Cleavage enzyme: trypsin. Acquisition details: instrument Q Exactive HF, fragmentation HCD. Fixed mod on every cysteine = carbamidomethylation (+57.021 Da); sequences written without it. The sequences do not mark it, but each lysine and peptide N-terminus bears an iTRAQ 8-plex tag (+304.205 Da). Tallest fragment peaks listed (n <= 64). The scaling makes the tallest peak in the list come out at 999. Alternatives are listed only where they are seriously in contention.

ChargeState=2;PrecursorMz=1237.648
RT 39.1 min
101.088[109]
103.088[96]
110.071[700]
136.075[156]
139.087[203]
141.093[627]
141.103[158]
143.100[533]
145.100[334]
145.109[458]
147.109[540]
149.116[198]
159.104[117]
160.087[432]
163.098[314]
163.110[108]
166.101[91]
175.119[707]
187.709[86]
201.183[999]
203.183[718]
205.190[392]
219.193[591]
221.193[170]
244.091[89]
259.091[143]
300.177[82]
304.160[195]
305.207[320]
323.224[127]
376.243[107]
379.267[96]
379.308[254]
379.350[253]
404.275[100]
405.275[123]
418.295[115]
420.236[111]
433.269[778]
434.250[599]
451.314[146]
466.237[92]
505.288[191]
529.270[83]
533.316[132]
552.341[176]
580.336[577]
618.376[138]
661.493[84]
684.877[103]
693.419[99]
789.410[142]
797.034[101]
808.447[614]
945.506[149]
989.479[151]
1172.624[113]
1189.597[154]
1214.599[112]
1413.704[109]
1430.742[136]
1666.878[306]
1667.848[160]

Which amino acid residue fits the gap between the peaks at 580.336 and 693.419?
Gap: 113.083 | Match: leucine or isoleucine (L/I) | Residue mass: 113.084

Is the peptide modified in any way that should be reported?
No, nothing to report.

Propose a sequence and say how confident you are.
QFIDHVQITVAETVGVEER (0.90)

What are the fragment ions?
175.119 is y1, 304.160 is y2, 789.410 is y7, 989.479 is y9, 1189.597 is y11, 1430.742 is y13, 1666.878 is y15, 433.269 is b1, 580.336 is b2, 693.419 is b3, 808.447 is b4, 945.506 is b5, 1172.624 is b7, 1413.704 is y13-17, 684.877 is b9-18(2+), 405.275 is a1, 552.341 is a2, 110.071 is imm. H

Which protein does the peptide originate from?
Glucose-6-phosphate 1-dehydrogenase (zwf, B0JT83), residues 224 to 242.

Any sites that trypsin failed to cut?
None present.